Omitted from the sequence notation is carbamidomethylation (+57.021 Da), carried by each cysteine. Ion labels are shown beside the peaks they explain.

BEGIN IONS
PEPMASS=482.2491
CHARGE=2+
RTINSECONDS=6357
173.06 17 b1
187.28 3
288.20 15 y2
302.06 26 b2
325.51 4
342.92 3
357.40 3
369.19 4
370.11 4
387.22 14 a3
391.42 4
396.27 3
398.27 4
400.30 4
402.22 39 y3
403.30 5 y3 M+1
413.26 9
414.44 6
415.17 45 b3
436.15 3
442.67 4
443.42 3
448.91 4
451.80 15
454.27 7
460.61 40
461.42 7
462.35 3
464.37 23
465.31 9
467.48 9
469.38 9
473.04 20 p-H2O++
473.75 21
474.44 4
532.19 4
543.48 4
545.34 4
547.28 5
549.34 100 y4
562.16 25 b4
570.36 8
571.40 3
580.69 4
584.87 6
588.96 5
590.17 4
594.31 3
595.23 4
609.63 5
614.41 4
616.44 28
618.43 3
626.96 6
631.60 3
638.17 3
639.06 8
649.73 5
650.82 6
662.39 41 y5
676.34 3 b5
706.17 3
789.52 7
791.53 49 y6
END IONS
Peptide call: [Carbamyl]-EELFNLR
Estimated confidence: 0.90
Alternative assignments: none found
Calculated monoisotopic mass: 962.4821 Da; Error: +1.6 ppm; Backbone bonds with an ion: 5 of 6; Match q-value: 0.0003; Protein: Large ribosomal subunit protein uL29 (rpmC, P12873); Protein positions: 23-29; Observed mass: 962.484 Da; Order not shown by the fragments: L6-R7

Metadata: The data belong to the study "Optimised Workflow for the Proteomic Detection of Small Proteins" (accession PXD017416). Origin (species): Bacillus subtilis subsp. subtilis str. 168. The protease here was trypsin. Fragmentation was carried out by CID. Fragment tolerance: 0.5 m/z.